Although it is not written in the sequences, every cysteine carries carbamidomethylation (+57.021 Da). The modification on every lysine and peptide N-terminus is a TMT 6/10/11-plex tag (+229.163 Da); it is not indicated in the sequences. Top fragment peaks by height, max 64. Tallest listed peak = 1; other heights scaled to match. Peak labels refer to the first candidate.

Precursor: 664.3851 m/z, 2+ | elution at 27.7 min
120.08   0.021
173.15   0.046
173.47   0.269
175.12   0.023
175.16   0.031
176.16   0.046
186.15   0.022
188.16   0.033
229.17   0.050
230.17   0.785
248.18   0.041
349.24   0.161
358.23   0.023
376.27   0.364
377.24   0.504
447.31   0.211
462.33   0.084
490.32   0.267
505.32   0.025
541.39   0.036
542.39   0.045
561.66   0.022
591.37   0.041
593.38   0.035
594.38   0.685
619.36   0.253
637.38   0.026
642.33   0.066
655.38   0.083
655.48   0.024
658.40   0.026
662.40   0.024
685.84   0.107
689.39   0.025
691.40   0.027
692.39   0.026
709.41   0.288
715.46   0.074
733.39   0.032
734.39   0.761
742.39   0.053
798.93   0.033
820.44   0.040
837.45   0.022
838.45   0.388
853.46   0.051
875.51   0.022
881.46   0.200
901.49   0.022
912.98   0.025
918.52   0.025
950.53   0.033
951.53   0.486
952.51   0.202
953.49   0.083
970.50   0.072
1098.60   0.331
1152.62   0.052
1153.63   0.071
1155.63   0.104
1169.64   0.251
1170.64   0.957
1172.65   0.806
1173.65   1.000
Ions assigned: immonium F = 120.08, cleaved tag = 230.17, a1 = 349.24, y1 = 376.27, b1 = 377.24, y2 = 447.31, a2 = 462.33, b2 = 490.32, a3 = 591.37, y3 = 594.38, b3 = 619.36, parent-H2O 2+ = 655.38, y4-H2O = 691.40, y4-NH3 = 692.39, y4 = 709.41, b4 = 734.39, y5-H2O = 820.44, y5 = 838.45, a5 = 853.46, b5 = 881.46, y6 = 951.53
Call: FIEDFAK
Confidence: confident
Modifications: only the fixed ones | Theoretical neutral mass: 1326.7589 Da | Intensity explained: 52% | Bond coverage: 6 of 6 | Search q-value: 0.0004 | Protein match: phosphoserine transaminase (CTHT_0028130, G0S7H2) | Organism: Chaetomium thermophilum | Stretches of unproven order: none

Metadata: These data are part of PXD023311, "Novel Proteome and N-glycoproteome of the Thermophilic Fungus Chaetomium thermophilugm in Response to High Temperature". Derived from Thermochaetoides thermophila. Enzymatic digestion was performed using trypsin. MS instrument: Q Exactive Plus | fragmentation: HCD.